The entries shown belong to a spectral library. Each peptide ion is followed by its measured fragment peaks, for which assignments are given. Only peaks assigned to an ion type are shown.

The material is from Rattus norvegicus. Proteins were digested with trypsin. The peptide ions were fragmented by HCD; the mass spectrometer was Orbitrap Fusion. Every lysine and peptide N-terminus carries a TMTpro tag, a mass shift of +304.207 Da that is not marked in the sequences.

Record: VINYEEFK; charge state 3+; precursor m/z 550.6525
120.081 / 0.38 = F immonium
136.076 / 1.00 = Y immonium
228.135 / 0.03 = IN internal
241.082 / 0.05 = EE-H2O internal
259.093 / 0.04 = EE internal
265.119 / 0.05 = YE-CO internal
293.114 / 0.05 = YE internal
299.698 / 0.02 = y2++
305.215 / 0.17 = tag ion
376.289 / 0.18 = a1
404.284 / 0.73 = b1
451.321 / 0.53 = y1
489.373 / 0.02 = a2
517.368 / 0.32 = b2
598.390 / 0.20 = y2
603.416 / 0.08 = a3
631.411 / 0.69 = b3
709.422 / 0.04 = y3-H2O
727.432 / 0.10 = y3
766.478 / 0.07 = a4
794.474 / 0.07 = b4
838.464 / 0.02 = y4-H2O
856.475 / 0.02 = y4
923.520 / 0.03 = b5
Estimated confidence: very strong, 99%